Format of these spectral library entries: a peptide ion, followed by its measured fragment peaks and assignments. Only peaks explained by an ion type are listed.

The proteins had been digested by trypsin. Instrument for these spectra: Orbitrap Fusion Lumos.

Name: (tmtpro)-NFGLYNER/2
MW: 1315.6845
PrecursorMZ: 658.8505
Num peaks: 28
136.076 29 imm Y
175.119 85 y1+
287.134 12 y2-NH3+
304.161 13 y2+
305.214 5 tag ion
318.181 11 internal FGL
391.262 9 a1+
401.177 32 y3-NH3+
407.155 6 internal YNE
418.205 16 y3+
419.257 39 b1+
538.331 15 a2+
549.303 5 b2-NH3+
564.238 10 y4-NH3+
566.326 13 b2+
581.268 11 y4+
623.347 80 b3+
649.841 4 precursor-H2O++
650.334 22 precursor-NH3++
694.352 12 y5+
708.433 27 a4+
734.348 7 y6-NH3+
736.431 100 b4+
751.372 34 y6+
881.411 8 y7-NH3+
898.440 43 y7+
899.496 26 b5+
1013.534 13 b6+
Match probability: 0.99

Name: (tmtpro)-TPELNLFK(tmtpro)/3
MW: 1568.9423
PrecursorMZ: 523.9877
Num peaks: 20
120.081 12 imm F
200.139 6 internal LN-CO
227.102 6 internal PE
228.134 9 internal LN
305.214 9 tag ion
378.267 4 a1+
406.262 71 b1+
451.319 81 y1+
454.228 4 internal PELN
598.388 73 y2+
614.346 2 b3-H2O+
632.357 100 b3+
711.471 8 y3+
727.430 3 b4-H2O+
745.441 29 b4+
825.516 3 y4+
831.488 4 a5+
841.477 2 b5-H2O+
859.482 32 b5+
972.573 1 b6+
Match probability: 0.99